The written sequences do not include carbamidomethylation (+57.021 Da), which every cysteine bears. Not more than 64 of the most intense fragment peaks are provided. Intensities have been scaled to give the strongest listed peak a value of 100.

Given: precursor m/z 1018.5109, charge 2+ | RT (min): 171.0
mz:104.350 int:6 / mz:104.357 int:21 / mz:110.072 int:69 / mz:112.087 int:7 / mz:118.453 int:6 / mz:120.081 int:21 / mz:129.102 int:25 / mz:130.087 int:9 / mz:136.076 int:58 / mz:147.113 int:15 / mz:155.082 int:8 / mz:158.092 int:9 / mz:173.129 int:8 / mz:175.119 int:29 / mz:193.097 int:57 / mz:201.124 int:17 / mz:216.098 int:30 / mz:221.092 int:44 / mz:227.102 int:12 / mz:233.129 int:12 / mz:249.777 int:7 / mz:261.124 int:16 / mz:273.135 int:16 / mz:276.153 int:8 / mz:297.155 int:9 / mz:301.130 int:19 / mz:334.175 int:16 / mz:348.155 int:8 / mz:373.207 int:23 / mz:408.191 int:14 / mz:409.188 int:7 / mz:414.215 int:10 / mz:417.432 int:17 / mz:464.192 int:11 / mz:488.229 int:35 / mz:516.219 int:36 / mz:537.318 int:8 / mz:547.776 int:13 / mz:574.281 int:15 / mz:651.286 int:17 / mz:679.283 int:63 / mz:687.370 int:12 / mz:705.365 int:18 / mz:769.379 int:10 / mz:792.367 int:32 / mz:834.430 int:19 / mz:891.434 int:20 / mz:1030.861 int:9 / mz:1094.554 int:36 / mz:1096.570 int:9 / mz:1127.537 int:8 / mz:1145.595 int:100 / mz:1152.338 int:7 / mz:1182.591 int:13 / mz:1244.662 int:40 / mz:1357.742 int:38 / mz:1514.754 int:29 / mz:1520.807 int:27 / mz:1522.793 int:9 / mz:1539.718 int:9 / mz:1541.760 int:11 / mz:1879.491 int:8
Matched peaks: 175.12 y1+, 705.37 y6+, 1145.60 y10+, 1244.66 y11+, 1357.74 y12+, 1520.81 y13+, 216.10 b2+, 516.22 b4+, 679.28 b5+, 792.37 b6+, 891.43 b7+, 158.09 y1-NH3+, 651.29 a5+, 155.08 internal PG, 227.10 internal PE, 273.14 internal YH-CO, 301.13 internal YH, 414.22 internal HYI, 464.19 internal YHY, 110.07 imm. H, 112.09 imm. R-NH3, 120.08 imm. F, 136.08 imm. Y
Call: TNYHYIVPELTPGQTFR (0.90)
Error: -4.5 ppm | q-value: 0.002 | From protein: 5-methyltetrahydropteroyltriglutamate--homocysteine methyltransferase (metE, Q7WKM7) | Location: 121-137 | Species: Bordetella bronchiseptica | Stretches of unproven order: T1-N2, Y3-H4, P8-T11, P12-F16

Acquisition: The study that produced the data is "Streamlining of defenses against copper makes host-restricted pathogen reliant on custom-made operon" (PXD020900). This one is from Bordetella bronchiseptica. The study examines how Bordetella species cope with copper excess. Bacteria grown in Stainer-Scholte medium with or without 2 mM CuSO4 were analysed by shotgun proteomics of soluble and insoluble fractions to find copper-induced proteins. Sample conditions: material: cells; medium: Stainer-Scholte medium. Protease used: trypsin. Recorded on Q Exactive.